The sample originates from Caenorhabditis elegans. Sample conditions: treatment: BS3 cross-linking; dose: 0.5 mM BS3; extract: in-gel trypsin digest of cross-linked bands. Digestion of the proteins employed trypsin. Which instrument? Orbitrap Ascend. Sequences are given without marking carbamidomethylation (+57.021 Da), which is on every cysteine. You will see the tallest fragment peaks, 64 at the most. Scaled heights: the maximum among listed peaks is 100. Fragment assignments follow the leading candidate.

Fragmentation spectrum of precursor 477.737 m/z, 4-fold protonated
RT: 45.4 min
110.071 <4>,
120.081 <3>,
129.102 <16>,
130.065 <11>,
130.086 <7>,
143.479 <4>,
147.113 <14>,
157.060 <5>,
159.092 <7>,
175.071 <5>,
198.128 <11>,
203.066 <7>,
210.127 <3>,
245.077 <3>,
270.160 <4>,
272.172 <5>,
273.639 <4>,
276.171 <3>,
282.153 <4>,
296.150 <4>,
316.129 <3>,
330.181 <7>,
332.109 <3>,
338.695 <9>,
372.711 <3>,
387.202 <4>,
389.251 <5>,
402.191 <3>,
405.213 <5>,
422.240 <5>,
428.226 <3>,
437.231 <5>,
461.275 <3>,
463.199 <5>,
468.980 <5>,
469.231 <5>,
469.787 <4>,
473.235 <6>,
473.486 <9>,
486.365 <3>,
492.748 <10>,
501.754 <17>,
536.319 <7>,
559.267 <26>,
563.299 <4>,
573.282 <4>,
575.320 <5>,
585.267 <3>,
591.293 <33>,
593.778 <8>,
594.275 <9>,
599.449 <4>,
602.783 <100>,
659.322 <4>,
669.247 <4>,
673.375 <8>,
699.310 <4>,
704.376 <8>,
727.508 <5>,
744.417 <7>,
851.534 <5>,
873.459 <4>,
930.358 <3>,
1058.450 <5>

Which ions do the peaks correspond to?
147.113 [y1] | 389.251 [y3] | 536.319 [y4] | 673.375 [y5] | 744.417 [y6] | 372.711 [y6^2] | 873.459 [y7] | 437.231 [y7^2] | 501.754 [y8^2] | 559.267 [y9^2] | 602.783 [y10^2] | 402.191 [y10^3] | 659.322 [y11^2] | 276.171 [b2] | 405.213 [b3] | 591.293 [b4] | 296.150 [b4^2] | 704.376 [b5] | 129.102 [y1-H2O] | 130.086 [y1-NH3] | 428.226 [y7-H2O^2] | 492.748 [y8-H2O^2] | 593.778 [y10-H2O^2] | 594.275 [y10-NH3^2] | 387.202 [b3-H2O] | 573.282 [b4-H2O] | 563.299 [a4] | 473.235 [p-H2O^4] | 473.486 [p-NH3^4] | 175.071 [int(SD-CO)] | 203.066 [int(SD)] | 245.077 [int(DE)] | 316.129 [int(EW)] | 332.109 [int(SDE)] | 463.199 [int(FEW)] | 110.071 [imm H] | 120.081 [imm F] | 159.092 [imm W]

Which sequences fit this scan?
KFEWLSDEEAHFNKK (confidence 99%)